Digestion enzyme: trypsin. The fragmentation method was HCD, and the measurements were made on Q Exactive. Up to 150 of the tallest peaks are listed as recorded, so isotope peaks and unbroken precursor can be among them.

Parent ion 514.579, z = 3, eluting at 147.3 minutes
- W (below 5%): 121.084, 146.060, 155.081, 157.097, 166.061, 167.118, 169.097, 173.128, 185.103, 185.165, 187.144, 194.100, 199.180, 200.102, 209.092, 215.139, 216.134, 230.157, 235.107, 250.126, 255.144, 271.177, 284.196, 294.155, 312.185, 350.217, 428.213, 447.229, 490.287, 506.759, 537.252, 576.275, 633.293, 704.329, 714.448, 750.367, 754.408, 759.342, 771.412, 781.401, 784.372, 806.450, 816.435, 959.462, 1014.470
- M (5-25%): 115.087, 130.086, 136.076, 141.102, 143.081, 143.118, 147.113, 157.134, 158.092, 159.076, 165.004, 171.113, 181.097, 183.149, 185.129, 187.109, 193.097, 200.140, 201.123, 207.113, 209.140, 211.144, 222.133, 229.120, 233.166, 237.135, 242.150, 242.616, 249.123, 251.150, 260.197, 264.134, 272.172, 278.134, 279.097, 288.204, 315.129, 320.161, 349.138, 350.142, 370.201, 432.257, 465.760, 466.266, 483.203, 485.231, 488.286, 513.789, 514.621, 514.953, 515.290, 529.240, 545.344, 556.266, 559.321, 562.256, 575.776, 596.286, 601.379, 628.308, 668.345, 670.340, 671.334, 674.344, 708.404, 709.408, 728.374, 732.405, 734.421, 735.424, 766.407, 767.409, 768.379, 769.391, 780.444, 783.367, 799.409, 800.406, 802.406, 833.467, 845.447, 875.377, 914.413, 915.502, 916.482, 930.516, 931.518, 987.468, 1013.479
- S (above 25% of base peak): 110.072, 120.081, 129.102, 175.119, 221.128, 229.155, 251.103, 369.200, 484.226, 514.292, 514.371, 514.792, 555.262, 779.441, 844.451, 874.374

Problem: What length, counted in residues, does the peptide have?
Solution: Residues: 13.

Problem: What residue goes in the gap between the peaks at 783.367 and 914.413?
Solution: Observed difference: 131.046. Matching residue: methionine (M). Residue mass: 131.040.

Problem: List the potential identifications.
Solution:
#1 DYIHVMDLADGHR	0.99

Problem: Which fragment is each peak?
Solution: 484.226 y4, 369.200 y3, 175.119 y1, 874.374 b7, 555.262 y5, 251.103 a2, 110.072 imm. H, 136.076 imm. Y, 529.240 b4, 628.308 b5, 875.377 b7 isotope, 914.413 y8, 483.203 internal HVMD, 575.776 y10++, 279.097 b2, 668.345 y6, 556.266 y5 isotope, 370.201 y3 isotope, 485.231 y4 isotope, 783.367 y7, 278.134 y5++, 987.468 b8, 1013.479 y9, 158.092 y1-NH3, 242.616 y4++, 185.103 y3++, 759.342 b6, 784.372 y7 isotope, 576.275 y10++ isotope, 959.462 a8, 537.252 y5-H2O, 350.217 internal IHV